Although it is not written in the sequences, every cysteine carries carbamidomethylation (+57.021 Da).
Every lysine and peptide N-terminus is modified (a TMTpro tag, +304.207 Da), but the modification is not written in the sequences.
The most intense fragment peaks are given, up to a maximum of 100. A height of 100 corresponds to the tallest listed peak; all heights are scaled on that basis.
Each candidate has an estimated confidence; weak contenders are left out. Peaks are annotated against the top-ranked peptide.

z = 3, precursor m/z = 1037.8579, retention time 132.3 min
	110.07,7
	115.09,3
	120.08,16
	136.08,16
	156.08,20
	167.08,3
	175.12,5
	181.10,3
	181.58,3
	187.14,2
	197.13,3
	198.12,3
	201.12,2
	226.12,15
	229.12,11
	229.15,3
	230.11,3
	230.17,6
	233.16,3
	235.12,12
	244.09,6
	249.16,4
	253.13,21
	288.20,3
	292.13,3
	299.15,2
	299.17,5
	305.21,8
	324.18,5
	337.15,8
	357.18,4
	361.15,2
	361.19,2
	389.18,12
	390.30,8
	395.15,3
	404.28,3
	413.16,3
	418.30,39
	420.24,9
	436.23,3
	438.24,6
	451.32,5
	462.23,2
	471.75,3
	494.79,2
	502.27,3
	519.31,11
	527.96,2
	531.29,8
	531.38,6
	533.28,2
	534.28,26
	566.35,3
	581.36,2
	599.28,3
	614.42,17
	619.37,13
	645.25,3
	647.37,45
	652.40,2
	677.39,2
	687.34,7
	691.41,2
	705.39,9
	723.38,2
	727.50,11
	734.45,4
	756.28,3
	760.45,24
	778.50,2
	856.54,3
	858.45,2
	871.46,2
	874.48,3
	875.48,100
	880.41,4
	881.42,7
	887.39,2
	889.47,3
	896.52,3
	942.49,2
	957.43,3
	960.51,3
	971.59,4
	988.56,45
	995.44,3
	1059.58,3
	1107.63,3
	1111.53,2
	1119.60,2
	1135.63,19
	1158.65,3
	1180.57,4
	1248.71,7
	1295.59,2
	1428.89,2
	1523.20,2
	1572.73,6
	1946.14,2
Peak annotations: y1 +H 156.08, y2 +P 253.13, y3 +C 413.16, y5 +TM 645.25, y8 +AIQ 957.43, y13 1572.73, b1 +D 420.24, b2 +N 534.28, b3 +I 647.37, b4 +I 760.45, b5 +D 875.48, b6 +L 988.56, b7 +F 1135.63, b8 +L 1248.71, y2-H2O 235.12, y3-H2O 395.15, y6-NH3 756.28, b5-NH3 858.45, a3 619.37, a7 1107.63, QP-CO internal 198.12, ID-CO internal 201.12, QP internal 226.12, ID internal 229.12, QT internal 230.11, YQ internal 292.13, LNA internal 299.17, QTM internal 361.15, YQP internal 389.18, YLNA internal 462.23, LYQP internal 502.27, PQYLNA internal 687.34, H immonium 110.07, F immonium 120.08, Y immonium 136.08, intact tag 305.21
Top candidate: DNIIDLFLYQPQYLNAIQTMCPH
How sure: 0.99
Bonds covered: 14 of 22
Protein match: Eukaryotic translation initiation factor 3 subunit E (Eif3e, P60229)
Protein positions: 230-252
Neutral mass: 3110.552 Da
Peptide ends: one end was not made by the enzyme

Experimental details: The sample was prepared from Mus musculus. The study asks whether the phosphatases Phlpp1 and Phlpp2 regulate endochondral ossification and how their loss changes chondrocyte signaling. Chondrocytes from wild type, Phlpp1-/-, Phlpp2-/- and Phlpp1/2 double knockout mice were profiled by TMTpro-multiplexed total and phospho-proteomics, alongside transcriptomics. Sample details: material: chondrocytes; extract: total protein (unenriched); fraction: 05. Protein digestion was performed with trypsin. Measured on Orbitrap Fusion Lumos.